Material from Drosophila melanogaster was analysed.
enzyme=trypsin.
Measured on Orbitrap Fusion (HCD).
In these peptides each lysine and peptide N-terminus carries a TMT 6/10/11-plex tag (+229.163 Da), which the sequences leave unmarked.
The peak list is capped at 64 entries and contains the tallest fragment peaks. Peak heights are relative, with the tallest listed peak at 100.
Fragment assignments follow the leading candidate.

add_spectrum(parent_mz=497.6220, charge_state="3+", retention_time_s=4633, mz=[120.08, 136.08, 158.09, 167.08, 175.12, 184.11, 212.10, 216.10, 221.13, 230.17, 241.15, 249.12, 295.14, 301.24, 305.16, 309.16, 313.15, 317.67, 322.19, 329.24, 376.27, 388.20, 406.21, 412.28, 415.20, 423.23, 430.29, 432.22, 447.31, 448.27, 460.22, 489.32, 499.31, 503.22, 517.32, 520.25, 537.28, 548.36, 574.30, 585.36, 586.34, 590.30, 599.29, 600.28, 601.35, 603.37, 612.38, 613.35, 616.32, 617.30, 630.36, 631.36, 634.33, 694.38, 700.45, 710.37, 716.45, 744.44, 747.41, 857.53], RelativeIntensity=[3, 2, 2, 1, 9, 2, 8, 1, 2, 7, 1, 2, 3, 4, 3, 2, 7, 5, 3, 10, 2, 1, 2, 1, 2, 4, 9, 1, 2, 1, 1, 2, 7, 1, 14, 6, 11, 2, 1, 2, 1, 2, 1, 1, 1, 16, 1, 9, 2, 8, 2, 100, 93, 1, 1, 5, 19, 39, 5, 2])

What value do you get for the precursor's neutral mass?
1489.844 Da = 3 × (m/z − 1.00728).

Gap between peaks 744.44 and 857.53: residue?
The gap amounts to 113.09; the matching residue is leucine or isoleucine (L/I) at residue mass 113.08.

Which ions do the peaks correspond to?
175.12 y1 +R; 322.19 y2 +F; 423.23 y3 +T; 537.28 y4 +N; 634.33 y5 +P; 317.67 y5^2; 747.41 y6 +L; 329.24 b1 +V; 430.29 b2 +T; 517.32 b3 +S; 631.36 b4 +N; 744.44 b5 +L; 857.53 b6 +L; 158.09 y1-17; 305.16 y2-17; 406.21 y3-17; 520.25 y4-17; 616.32 y5-18; 617.30 y5-17; 309.16 y5-17^2; 412.28 b2-18; 499.31 b3-18; 613.35 b4-18; 301.24 a1; 489.32 a3; 603.37 a4; 716.45 a5; 184.11 int. PN-28; 212.10 int. PN; 216.10 int. NT; 221.13 int. TF-28; 249.12 int. TF; 295.14 int. PNT-18; 313.15 int. PNT; 460.22 int. PNTF; 120.08 immonium F; 230.17 intact tag

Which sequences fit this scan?
VTSNLLPNTFR 99%

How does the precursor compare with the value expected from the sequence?
Theoretical m/z 497.6225; mass error -0.9 ppm.